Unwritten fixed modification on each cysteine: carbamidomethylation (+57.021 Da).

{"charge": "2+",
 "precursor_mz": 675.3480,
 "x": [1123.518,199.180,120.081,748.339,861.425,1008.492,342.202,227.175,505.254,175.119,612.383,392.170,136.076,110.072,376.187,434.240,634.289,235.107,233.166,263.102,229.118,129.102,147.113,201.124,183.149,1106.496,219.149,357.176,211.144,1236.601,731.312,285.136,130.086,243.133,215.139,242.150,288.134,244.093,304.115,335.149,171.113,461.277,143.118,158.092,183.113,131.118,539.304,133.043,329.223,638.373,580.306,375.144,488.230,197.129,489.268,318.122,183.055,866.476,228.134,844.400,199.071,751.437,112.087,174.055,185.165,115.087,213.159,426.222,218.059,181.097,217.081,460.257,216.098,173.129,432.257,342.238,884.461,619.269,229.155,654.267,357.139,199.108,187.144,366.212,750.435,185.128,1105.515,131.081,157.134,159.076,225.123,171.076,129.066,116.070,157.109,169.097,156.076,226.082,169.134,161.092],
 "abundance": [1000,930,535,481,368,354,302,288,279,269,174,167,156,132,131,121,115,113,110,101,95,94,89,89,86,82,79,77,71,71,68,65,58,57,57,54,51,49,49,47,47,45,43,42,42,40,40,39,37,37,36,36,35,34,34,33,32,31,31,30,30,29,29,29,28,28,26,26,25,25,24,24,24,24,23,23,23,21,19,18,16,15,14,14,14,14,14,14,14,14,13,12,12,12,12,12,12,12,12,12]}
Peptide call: LIDFLNELGCR 0.99
Mods: only the fixed ones
Theoretical neutral mass: 1348.6809 Da
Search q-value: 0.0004
Measured neutral mass: 1348.681 Da
Residues the ladder does not order: N6-E7
Ion assignments: 112.087 immonium R-NH3 | 120.081 immonium F | 133.043 immonium C(cam) | 143.118 int. LG-CO | 157.109 y1-H2O | 158.092 y1-NH3 | 171.113 int. LG | 175.119 y1 | 199.180 a2 | 201.124 int. ID-CO | 215.139 int. EL-CO | 216.098 int. NE-CO | 218.059 int. GC | 225.123 int. EL-H2O | 226.082 int. NE-H2O | 227.175 b2 | 228.134 int. LN | 229.118 int. ID | 235.107 int. DF-CO | 243.133 int. EL | 244.093 int. NE | 263.102 int. DF | 318.122 y2-NH3 | 335.149 y2 | 342.202 b3 | 357.176 int. LNE | 375.144 y3-NH3 | 376.187 int. IDF | 392.170 y3 | 461.277 a4 | 488.230 y4-NH3 | 489.268 b4 | 505.254 y4 | 731.312 y6-NH3 | 748.339 y6 | 844.400 y7-NH3 | 861.425 y7 | 1008.492 y8 | 1105.515 y9-H2O | 1106.496 y9-NH3 | 1123.518 y9 | 1236.601 y10

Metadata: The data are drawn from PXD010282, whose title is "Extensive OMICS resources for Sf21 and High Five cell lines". The study covers Spodoptera frugiperda and Trichoplusia ni. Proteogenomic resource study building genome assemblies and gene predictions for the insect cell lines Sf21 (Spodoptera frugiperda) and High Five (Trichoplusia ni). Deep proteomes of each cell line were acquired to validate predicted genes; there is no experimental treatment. The sample: strain: Sf21; material: cells; extract: tryptic peptides, high pH reversed-phase prefractionated; method: MaxQuant Andromeda peak list, HCD FTMS. Digested with trypsin. Fragment peaks have been charge-reduced to 1+ wherever their charge could be determined.